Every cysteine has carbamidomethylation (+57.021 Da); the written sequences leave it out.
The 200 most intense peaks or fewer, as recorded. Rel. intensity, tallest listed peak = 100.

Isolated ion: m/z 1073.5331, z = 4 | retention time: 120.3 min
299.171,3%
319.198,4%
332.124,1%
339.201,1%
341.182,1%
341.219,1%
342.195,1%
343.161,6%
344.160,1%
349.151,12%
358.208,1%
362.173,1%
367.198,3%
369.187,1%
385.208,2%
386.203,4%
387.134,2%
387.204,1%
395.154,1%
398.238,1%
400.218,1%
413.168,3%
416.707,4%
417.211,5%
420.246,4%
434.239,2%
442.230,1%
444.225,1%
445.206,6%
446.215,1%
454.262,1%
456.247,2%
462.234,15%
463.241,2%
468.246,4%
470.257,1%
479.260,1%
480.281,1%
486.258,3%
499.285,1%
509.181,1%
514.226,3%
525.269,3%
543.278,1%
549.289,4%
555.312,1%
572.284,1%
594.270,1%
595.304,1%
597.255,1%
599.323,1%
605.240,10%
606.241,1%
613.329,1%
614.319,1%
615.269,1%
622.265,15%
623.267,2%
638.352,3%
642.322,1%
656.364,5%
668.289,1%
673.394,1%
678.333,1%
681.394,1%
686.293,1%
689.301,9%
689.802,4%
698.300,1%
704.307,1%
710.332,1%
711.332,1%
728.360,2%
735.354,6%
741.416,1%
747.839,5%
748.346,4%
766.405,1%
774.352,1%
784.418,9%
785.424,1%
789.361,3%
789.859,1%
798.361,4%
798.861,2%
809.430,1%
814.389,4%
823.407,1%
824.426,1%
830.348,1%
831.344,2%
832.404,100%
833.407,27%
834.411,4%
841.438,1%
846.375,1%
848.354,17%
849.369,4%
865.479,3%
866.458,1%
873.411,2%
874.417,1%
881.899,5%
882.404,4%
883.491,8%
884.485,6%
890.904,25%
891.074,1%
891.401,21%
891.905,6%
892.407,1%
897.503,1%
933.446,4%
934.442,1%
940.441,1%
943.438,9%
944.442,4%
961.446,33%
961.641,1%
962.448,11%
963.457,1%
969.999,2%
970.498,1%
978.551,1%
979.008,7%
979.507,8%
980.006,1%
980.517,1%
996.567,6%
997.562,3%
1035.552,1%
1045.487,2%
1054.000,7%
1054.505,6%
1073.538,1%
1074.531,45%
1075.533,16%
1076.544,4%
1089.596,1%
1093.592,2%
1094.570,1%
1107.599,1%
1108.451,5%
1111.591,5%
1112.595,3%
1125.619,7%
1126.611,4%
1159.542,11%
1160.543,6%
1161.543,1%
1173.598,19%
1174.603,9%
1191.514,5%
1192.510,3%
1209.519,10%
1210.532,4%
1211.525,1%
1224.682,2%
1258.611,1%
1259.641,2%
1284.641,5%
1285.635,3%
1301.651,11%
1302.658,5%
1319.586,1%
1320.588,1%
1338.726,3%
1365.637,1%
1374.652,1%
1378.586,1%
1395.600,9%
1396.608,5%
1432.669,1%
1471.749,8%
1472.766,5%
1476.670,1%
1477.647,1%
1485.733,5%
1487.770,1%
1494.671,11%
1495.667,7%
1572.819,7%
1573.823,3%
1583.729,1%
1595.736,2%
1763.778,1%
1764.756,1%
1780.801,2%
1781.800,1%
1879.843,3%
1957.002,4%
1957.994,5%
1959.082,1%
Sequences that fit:
  QGYLCPEPYTWVTNAVNLDLPSSLTGLQVLEPGEETTAK [firm]
Chemical formula: C191H296N46O64S | Mass error: -0.2 ppm | Explained intensity: 58% | Bonds covered: 23 of 38 | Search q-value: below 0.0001 | Protein match: Aldose 1-epimerase (galM, P39840) | Protein positions: 277-315 | Observed mass: 4290.103 Da | Stretches of unproven order: Q1-Y3, P6-E7, P8-T10, N14-A15, N17-D19, P21-L24, G26-L27, V29-L30, T37-K39
Fragment annotation: 299.171 [internal-GLQ]; 319.198 [y3]; 332.124 [b3-NH3]; 341.219 [internal-LQV]; 343.161 [internal-NLD]; 344.160 [internal-PYT-H2O]; 349.151 [b3]; 362.173 [internal-PYT]; 385.208 [internal-LPSS]; 386.203 [internal-VTNA]; 387.134 [internal-CPE]; 387.204 [internal-TWV]; 398.238 [internal-AVNL]; 400.218 [internal-TGLQ]; 413.168 [internal-EPGE]; 416.707 [y8 2+]; 420.246 [y4]; 434.239 [a4]; 442.230 [internal-VNLD]; 444.225 [b4-H2O]; 445.206 [b4-NH3]; 456.247 [internal-NLDL]; 462.234 [b4]; 463.241 [b4 13C]; 470.257 [internal-QVLE]; 486.258 [internal-PSSLT]; 543.278 [internal-PSSLTG]; 549.289 [y5]; 594.270 [a5]; 605.240 [b5-NH3]; 606.241 [b5-NH3 13C]; 622.265 [b5]; 623.267 [b5 13C]; 642.322 [y12-H2O 2+]; 678.333 [y6]; 735.354 [y7]; 814.389 [y8-H2O]; 830.348 [b7-H2O]; 831.344 [b7-NH3]; 832.404 [y8]; 833.407 [y8 13C]; 834.411 [y8 13C2]; 848.354 [b7]; 943.438 [y9-H2O]; 944.442 [y9-H2O 13C]; 961.446 [y9]; 962.448 [y9 13C]; 963.457 [y9 13C2]; 969.999 [y19-H2O 2+]; 970.498 [y19-H2O 2+ 13C]; 979.008 [y19 2+]; 979.507 [y19 2+ 13C]; 980.006 [y19 2+ 13C2]; 1035.552 [y20 2+]; 1073.538 [prec 4+]; 1173.598 [y11]; 1174.603 [y11 13C]; 1191.514 [b10-H2O]; 1192.510 [b10-H2O 13C]; 1209.519 [b10]; 1210.532 [b10 13C]; 1211.525 [b10 13C2]; 1284.641 [y12-NH3]; 1285.635 [y12-NH3 13C]; 1301.651 [y12]; 1302.658 [y12 13C]; 1378.586 [b11-NH3]; 1395.600 [b11]; 1396.608 [b11 13C]; 1471.749 [y14]; 1476.670 [b12-H2O]; 1477.647 [b12-NH3]; 1494.671 [b12]; 1495.667 [b12 13C]; 1572.819 [y15]; 1573.823 [y15 13C]; 1595.736 [b13]; 1763.778 [b15-NH3]; 1780.801 [b15]; 1781.800 [b15 13C]; 1879.843 [b16]; 1957.002 [y19]; 1957.994 [y19 13C]

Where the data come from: Species in the dataset: Escherichia coli and Bacillus subtilis subsp. subtilis 6051-HGW. Sample details: strain: ATCC 6051; material: cells; medium: Bacillus minimal medium with glucose; treatment: glucose-2-13C labeling; dose: 0% 13C2 glucose (natural abundance). Proteins were cut into peptides with trypsin. MS instrument: Q Exactive Plus | fragmentation: HCD.